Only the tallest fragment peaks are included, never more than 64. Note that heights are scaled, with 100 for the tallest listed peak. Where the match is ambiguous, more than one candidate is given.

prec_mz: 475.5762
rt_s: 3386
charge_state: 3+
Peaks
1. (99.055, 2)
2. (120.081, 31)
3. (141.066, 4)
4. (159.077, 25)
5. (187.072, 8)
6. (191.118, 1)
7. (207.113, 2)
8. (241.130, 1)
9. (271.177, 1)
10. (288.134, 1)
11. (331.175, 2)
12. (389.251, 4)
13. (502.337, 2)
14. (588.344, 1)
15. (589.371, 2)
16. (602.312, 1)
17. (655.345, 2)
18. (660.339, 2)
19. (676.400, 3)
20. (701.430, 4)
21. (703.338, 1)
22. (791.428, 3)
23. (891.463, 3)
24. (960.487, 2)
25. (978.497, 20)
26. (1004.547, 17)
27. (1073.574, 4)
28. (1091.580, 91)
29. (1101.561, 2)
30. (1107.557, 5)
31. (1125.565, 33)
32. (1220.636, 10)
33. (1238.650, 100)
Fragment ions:
  120.081 imm. F
  159.077 a2
  187.072 b2
  271.177 y2-NH3
  389.251 y3
  502.337 y4
  589.371 y5
  655.345 y12^2+
  676.400 y6
  791.428 y7
  1004.547 y9
  1073.574 y10-H2O
  1091.580 y10
  1220.636 y11-H2O
  1238.650 y11
Sequences that fit:
  DAFSGRDSSITRL (confidence 0.99)
PTMs: none
Calculated monoisotopic mass: 1423.7056 Da
Matched intensity: 78%
Bonds covered: 9 of 12
From protein: Cystine/glutamate transporter (SLC7A11, Q9UPY5)
Precursor neutral mass: 1423.707 Da
Stretches of unproven order: G5-R6, T11-L13

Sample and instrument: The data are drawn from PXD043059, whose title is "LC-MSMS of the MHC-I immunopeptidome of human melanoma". The sample originates from Homo sapiens. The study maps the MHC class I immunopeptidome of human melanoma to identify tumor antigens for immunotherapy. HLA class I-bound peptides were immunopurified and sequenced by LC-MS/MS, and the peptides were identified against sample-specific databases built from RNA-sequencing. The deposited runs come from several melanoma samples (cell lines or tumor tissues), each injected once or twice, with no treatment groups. Sample details: extract: MHC class I immunoprecipitated peptides. Sample preparation did not include digestion with a protease. The instrument in this experiment was orbitrap.